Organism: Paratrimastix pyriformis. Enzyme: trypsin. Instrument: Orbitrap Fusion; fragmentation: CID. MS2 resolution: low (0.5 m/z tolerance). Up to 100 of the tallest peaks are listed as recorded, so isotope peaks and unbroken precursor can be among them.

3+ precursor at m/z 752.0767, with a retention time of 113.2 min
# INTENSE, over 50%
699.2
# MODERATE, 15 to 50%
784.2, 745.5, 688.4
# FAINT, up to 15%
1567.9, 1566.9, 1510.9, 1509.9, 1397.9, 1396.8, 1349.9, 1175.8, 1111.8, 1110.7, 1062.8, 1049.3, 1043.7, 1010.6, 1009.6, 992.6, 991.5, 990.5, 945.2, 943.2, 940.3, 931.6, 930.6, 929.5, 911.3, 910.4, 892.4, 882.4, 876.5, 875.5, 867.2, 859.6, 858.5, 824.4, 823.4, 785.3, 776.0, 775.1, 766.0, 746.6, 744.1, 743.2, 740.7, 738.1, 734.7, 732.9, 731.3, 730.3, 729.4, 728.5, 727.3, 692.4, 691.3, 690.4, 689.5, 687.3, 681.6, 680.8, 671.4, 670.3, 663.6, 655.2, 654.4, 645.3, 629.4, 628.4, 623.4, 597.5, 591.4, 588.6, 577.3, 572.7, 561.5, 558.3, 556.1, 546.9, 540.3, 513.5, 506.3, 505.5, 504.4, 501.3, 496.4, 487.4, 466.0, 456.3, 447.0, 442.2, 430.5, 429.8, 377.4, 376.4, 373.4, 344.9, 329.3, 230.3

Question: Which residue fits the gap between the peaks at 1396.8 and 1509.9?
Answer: Delta = 113.1; match: leucine or isoleucine (L/I) (residue mass 113.1).

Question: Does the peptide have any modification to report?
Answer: Yes, it carries a TMT 6/10/11-plex tag on the N-terminus and a TMT 6/10/11-plex tag on K17.

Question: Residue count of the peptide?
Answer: Residues: 17.

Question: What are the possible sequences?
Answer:
#1 (tmt)-YIADMSVTTNALGPSQK(tmt) [99%]

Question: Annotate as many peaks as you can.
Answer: 376.4 = y1, 504.4 = y2, 591.4 = y3, 688.4 = y4, 344.9 = y4 2+, 745.5 = y5, 373.4 = y5 2+, 858.5 = y6, 429.8 = y6 2+, 823.4 = b5, 1009.6 = b7, 556.1 = b8 2+, 663.6 = b10 2+, 1396.8 = b11, 699.2 = b11 2+, 1509.9 = b12, 784.2 = b13 2+, 728.5 = y5-NH3, 991.5 = b7-H2O, 597.5 = b9-H2O 2+, 654.4 = b10-H2O 2+, 775.1 = b13-H2O 2+, 377.4 = y1 13C, 689.5 = y4 13C, 729.4 = y5-NH3 13C, 746.6 = y5 13C, 824.4 = b5 13C, 859.6 = y6 13C, 992.6 = b7-H2O 13C, 1010.6 = b7 13C, 1397.9 = b11 13C

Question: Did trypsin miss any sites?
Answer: Zero missed sites.

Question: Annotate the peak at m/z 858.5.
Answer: m/z 858.5: y6, the last 6 residues (LGPSQK), charge 1+.

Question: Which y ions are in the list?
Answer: y1, y2, y3, y4, y5 and y6.

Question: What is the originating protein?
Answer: Histidinol-phosphate aminotransferase (PAPYR_5272, A0ABQ8UK18), residues 24 to 40.